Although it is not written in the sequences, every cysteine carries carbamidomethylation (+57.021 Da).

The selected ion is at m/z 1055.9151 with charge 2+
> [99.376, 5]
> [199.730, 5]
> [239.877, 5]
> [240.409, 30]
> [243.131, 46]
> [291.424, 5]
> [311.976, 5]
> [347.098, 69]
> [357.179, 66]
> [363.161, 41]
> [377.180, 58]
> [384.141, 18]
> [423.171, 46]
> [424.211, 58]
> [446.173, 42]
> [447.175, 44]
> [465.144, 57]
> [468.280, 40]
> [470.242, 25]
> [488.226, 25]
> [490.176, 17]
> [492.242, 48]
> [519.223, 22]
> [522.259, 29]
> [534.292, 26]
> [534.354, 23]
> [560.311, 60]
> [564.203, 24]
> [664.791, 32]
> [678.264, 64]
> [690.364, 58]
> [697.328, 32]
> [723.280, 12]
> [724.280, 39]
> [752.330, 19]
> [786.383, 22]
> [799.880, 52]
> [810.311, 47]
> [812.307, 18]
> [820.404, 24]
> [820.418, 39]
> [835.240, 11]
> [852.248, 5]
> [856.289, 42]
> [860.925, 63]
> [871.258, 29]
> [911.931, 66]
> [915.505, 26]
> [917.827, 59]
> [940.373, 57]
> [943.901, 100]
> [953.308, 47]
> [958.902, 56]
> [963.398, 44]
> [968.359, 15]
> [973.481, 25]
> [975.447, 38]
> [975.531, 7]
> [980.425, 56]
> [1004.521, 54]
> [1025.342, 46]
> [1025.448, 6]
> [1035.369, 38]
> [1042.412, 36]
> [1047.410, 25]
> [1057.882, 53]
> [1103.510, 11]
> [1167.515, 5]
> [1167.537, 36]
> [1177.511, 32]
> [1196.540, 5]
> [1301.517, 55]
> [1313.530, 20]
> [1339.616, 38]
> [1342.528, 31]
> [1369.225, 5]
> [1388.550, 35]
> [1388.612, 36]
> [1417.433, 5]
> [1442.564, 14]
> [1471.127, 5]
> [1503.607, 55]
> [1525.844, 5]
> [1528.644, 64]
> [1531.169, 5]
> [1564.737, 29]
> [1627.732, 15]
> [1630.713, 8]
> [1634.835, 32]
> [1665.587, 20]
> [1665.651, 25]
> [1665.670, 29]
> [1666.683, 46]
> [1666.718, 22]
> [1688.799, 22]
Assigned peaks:
560.311	y4
1301.517	y9
1388.550	y10 +S
1665.670	y12 +YN
347.098	b3 +DAC
446.173	b4 +V
723.280	b6 +YN
810.311	b7 +S
1665.587	b13
953.308	b8-NH3
1047.410	prec-NH3^2
1666.683	y12 iso1
Candidate: DACVYNSCYCEENIWK
Reliability: fairly confident, 90%
Elemental formula: C89H127N23O31S3; Monoisotopic mass: 2109.8230 Da; Error: -3.5 ppm; Matched intensity: 16%; Bond coverage: 6 of 15; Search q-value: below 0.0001; Organism: Mus musculus; Neutral mass: 2109.816 Da

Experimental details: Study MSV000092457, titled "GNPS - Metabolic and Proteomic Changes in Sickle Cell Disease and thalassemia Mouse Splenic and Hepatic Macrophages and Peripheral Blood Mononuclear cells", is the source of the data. Derived from Mus musculus. Digestion of the proteins employed trypsin. Source instrument: timsTOF Pro 2.